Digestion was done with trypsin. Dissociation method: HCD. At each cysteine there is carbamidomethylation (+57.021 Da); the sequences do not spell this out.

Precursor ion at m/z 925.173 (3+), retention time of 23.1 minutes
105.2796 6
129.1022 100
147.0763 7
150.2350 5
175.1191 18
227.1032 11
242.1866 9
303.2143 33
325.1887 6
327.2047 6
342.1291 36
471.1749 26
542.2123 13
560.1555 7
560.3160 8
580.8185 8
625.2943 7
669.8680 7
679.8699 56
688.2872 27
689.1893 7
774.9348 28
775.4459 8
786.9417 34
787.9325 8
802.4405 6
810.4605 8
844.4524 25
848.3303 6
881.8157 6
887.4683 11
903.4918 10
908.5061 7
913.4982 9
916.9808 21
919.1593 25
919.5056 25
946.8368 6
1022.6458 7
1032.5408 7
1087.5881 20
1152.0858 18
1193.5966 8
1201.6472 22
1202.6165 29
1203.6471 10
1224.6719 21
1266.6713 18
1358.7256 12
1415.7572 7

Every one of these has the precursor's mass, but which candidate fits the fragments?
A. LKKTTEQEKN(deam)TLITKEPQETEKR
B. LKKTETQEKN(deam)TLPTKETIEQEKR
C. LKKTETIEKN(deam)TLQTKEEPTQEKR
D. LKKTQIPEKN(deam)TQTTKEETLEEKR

B: LKKTETQEKN(deam)TLPTKETIEQEKR.

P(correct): 0.98
Ion assignments:
175.1191	y1
242.1866	b2
303.2143	y2
327.2047	internal-PTK
560.3160	y4
580.8185	y9^2
679.8699	y11^2
786.9417	y13^2
802.4405	y6
844.4524	y14^2
903.4918	y7
908.5061	y15^2
919.1593	precursor-H2O^3
919.5056	precursor-NH3^3
1032.5408	y8
1087.5881	y18^2
1152.0858	y19^2
1193.5966	y20-H2O^2
1201.6472	b10
1202.6165	y20^2
1266.6713	y21^2
1358.7256	y11
1415.7572	b12